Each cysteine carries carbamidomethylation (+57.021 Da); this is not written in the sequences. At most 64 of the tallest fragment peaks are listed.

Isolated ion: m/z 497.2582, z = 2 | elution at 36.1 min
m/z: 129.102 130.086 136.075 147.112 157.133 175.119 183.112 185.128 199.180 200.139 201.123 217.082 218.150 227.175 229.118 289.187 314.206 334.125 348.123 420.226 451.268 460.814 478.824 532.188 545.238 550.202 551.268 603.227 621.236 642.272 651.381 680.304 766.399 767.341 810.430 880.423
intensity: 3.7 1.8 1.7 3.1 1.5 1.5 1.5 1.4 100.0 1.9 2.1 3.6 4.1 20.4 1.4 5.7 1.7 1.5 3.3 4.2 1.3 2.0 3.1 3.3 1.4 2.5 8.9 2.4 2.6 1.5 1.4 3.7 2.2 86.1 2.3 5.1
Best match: LISQ(deam)MMAAK (99%)
Error: -1.6 ppm; Matched intensity: 88%; Cleavages seen: 8 of 8; Protein: IQ domain-containing protein N (IQCN, Q9H0B3); Neutral mass: 992.502 Da
Ions assigned:
y1-H2O: 129.102
y1-NH3: 130.086
y1: 147.112
a2: 199.180
y2-H2O: 200.139
y2-NH3: 201.123
internal SQ(deam): 217.082
y2: 218.150
b2: 227.175
y3: 289.187
b3: 314.206
internal MMA: 334.125
internal SQ(deam)M: 348.123
y4: 420.226
y5: 551.268
y6: 680.304
y7: 767.341
y8: 880.423

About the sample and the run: organism=Homo sapiens. Cleavage enzyme: trypsin. The method of fragmentation was HCD.